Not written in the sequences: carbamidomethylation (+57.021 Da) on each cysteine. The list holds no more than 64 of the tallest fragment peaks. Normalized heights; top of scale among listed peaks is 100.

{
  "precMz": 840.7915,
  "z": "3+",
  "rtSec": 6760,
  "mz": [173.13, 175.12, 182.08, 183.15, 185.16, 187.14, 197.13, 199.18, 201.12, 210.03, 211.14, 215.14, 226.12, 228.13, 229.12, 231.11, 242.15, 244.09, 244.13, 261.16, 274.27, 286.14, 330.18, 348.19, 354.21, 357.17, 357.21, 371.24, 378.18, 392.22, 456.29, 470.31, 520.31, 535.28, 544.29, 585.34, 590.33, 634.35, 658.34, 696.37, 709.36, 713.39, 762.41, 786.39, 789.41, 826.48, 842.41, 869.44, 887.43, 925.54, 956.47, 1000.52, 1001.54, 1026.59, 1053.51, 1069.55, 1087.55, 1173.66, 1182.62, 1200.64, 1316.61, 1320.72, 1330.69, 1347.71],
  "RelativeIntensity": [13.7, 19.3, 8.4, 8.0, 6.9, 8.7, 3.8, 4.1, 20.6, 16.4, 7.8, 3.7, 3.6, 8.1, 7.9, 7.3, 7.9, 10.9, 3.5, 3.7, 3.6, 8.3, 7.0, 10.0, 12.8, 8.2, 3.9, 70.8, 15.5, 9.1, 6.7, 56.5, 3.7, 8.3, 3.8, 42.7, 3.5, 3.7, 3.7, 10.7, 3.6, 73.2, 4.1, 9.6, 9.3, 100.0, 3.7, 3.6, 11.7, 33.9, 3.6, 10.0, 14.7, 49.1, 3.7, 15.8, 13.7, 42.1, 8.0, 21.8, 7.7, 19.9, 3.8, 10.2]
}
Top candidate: LDKVSN[+0.9840]QTLSLFFTVLQDVPVR (probable, 95%) or LDKVSNQ[+0.9840]TLSLFFTVLQDVPVR (outside chance, 5%)
The doubt is over which residue is modified.
Modifications: deamidation on N6
Formula: C115H186N28O35
Calculated monoisotopic mass: 2519.3635 Da
Matched intensity: 81%
Source protein: Alpha-2-macroglobulin (A2M, P01023)
Residues: 1419-1440
Observed mass: 2519.353 Da
Labelled peaks (best match): 175.12 [y1], 187.14 [internal-TL-CO], 197.13 [internal-VP], 201.12 [a2], 215.14 [internal-TL], 229.12 [b2], 242.15 [internal-LQ], 244.09 [internal-N[+0.9840]Q], 244.13 [internal-DK], 261.16 [internal-LF], 348.19 [y6-H2O++], 354.21 [y3-NH3], 357.17 [internal-LQD], 357.21 [b3], 371.24 [y3], 456.29 [b4], 470.31 [y4], 535.28 [b10-H2O++], 544.29 [b10++], 585.34 [y5], 658.34 [b6], 696.37 [y6-NH3], 713.39 [y6], 786.39 [b7], 789.41 [b14-H2O++], 826.48 [y7], 869.44 [b8-H2O], 887.43 [b8], 925.54 [y8], 1000.52 [b9], 1026.59 [y9], 1069.55 [b10-H2O], 1087.55 [b10], 1173.66 [y10], 1182.62 [b11-H2O], 1200.64 [b11], 1320.72 [y11], 1330.69 [b12-NH3], 1347.71 [b12]

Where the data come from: The sample derives from Homo sapiens. The sample: material: lung tissue; clinical group: lung adenocarcinoma tumor; method: nanoLC-MS/MS, Q Exactive Plus, data-dependent, label-free. The peptide ions were fragmented by HCD.